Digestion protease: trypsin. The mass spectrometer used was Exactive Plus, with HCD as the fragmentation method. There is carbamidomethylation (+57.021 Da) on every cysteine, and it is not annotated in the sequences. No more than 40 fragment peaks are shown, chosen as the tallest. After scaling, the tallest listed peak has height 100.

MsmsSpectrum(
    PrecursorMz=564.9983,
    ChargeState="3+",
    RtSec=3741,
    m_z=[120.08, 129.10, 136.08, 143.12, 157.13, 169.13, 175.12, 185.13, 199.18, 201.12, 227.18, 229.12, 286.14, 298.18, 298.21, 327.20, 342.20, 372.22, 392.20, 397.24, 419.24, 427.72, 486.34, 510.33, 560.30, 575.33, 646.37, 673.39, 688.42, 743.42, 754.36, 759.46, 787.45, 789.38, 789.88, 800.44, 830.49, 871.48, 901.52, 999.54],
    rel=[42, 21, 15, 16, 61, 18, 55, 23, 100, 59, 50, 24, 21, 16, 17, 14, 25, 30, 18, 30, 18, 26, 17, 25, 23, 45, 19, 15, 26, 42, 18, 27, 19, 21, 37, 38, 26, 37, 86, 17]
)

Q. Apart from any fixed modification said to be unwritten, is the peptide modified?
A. No, none to report.

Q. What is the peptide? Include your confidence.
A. AIPVTVIQAGPCVVIR 99%

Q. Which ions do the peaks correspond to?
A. {"a(2)": 157.13, "y(1)": 175.12, "y(6)": 743.42, "y(7)": 800.44, "y(8)": 871.48, "y(6)^2": 372.22, "PVTV internal": 397.24, "PVTVI internal": 510.33, "b(2)": 185.13, "y(5)": 646.37, "y(4)": 486.34, "y(9)": 999.54, "PVT internal": 298.18}

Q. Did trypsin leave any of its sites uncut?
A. No.

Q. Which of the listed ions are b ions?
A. b2.

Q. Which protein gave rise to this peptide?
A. Large ribosomal subunit protein uL3 (rplC, Q2RFP7), residues 22 to 37; it is shared, with other genes numbering 1.

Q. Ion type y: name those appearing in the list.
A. y1, y4, y5, y6, y7, y8 and y9.